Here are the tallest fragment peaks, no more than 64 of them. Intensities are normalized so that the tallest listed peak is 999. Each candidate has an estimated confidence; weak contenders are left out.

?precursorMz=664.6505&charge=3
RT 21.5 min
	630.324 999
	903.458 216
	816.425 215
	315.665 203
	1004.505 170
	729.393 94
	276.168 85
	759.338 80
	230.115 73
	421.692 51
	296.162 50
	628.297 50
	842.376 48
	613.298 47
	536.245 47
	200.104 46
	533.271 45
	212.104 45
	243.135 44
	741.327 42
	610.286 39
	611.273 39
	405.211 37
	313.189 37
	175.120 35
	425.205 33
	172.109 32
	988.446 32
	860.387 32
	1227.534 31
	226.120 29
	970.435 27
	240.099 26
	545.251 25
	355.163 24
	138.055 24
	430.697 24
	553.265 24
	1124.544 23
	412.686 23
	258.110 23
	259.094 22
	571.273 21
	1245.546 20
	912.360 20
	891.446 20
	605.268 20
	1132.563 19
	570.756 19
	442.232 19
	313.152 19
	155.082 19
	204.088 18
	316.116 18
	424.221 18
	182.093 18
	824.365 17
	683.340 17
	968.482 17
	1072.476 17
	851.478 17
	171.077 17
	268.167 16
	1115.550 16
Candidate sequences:
1. QALEEGMTQTSSVPQETR (0.99)
PTMs: none
Molecular formula: C80H134N24O33S
Calculated monoisotopic mass: 1990.9266 Da
Matched intensity: 86%
Cleavages seen: 16 of 17
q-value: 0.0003
Protein: Histone-lysine N-methyltransferase SETD5 (SETD5, Q9C0A6)
Protein positions: 787-804
Species: Homo sapiens
Measured neutral mass: 1990.930 Da
Stretches of unproven order: Q1-A2
Identified fragments: 175.120 y1 | 276.168 y2 | 405.211 y3 | 533.271 y4 | 630.324 y5 | 315.665 y5++ | 729.393 y6 | 816.425 y7 | 903.458 y8 | 1004.505 y9 | 1132.563 y10 | 200.104 b2 | 313.189 b3 | 442.232 b4 | 571.273 b5 | 628.297 b6 | 759.338 b7 | 860.387 b8 | 988.446 b9 | 613.298 y5-NH3 | 182.093 b2-H2O | 296.162 b3-NH3 | 424.221 b4-H2O | 425.205 b4-NH3 | 553.265 b5-H2O | 610.286 b6-H2O | 611.273 b6-NH3 | 741.327 b7-H2O | 842.376 b8-H2O | 970.435 b9-H2O | 1072.476 b10-NH3 | 1245.546 b12-H2O | 172.109 a2 | 212.104 internal TQ-H2O | 226.120 internal PQ | 230.115 internal TQ | 240.099 internal QE-H2O | 243.135 internal LE | 258.110 internal QE | 259.094 internal EE | 316.116 internal EEG | 355.163 internal PQE

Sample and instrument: The sample was obtained from Homo sapiens. Conditions of this sample: strain: HEK293T; material: cells, anti-FLAG immunoprecipitate (SETD5 gel band); genotype: Flag-SETD5 and OGT overexpression; treatment: Thiamet-G (OGA inhibitor); extract: anti-FLAG immunoprecipitation, in-gel tryptic digest. Protein cleavage by trypsin. Spectra were acquired by HCD fragmentation; the instrument was Orbitrap Fusion Lumos.